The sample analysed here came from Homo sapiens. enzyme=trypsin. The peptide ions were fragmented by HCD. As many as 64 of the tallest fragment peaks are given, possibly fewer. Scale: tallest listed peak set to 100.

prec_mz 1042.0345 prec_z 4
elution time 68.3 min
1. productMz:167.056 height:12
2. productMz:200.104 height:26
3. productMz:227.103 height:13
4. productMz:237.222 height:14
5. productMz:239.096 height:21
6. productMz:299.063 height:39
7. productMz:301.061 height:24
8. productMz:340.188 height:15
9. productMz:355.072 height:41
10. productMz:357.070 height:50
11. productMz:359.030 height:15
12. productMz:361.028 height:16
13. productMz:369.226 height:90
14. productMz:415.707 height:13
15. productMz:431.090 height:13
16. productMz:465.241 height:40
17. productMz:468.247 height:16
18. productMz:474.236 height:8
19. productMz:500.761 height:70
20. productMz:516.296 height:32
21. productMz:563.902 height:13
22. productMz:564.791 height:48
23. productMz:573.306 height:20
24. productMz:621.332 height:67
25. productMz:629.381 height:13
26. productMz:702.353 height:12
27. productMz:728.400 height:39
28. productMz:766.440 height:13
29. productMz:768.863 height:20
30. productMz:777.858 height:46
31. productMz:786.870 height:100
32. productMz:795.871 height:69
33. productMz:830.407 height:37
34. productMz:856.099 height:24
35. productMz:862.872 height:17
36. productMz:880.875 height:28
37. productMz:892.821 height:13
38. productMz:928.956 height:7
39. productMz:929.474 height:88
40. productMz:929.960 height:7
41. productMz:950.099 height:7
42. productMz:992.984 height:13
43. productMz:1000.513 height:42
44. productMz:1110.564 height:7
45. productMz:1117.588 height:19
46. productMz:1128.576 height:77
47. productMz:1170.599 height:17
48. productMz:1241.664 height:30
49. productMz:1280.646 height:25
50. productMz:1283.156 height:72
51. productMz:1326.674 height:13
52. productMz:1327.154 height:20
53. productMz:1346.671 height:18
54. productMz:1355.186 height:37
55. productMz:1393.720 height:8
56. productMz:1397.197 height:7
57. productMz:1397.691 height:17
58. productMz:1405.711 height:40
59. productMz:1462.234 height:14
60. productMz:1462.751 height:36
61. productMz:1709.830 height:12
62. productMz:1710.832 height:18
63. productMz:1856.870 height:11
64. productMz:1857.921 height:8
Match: TPFQVEQVAQLLTGSPELQLQFSNDIYSTYHLFPPR as its M+1 isotope - very likely
Modifications: none
Elemental formula: C192H287N47O57
Monoisotopic mass: 4163.1004 Da
Bonds covered: 22 of 35
Protein's organism: Homo sapiens
Measured neutral mass: 4164.109 Da (M+1 peak)
Order taken from the database: T1-Q4, P16-L20, S23-D25, S28-Y30, P34-R36
Marked peaks: 200.104 = AQ internal; 227.103 = PE internal; 340.188 = PEL internal; 369.226 = y3; 465.241 = y11 3+; 468.247 = PELQ internal; 474.236 = b4; 516.296 = y4; 573.306 = b5; 629.381 = y5; 702.353 = b6; 766.440 = y6; 830.407 = b7; 928.956 = y15 2+; 929.474 = b8; 992.984 = y16 2+; 1000.513 = b9; 1110.564 = b10-H2O; 1117.588 = y9; 1128.576 = b10; 1241.664 = b11; 1280.646 = y10; 1283.156 = y21 2+; 1326.674 = y22 2+; 1346.671 = y23-NH3 2+; 1355.186 = y23 2+; 1393.720 = y11; 1397.197 = y24-NH3 2+; 1397.691 = y24-NH3 2+ isotope; 1405.711 = y24 2+; 1462.234 = y25 2+; 1709.830 = y14; 1710.832 = y14 isotope; 1856.870 = y15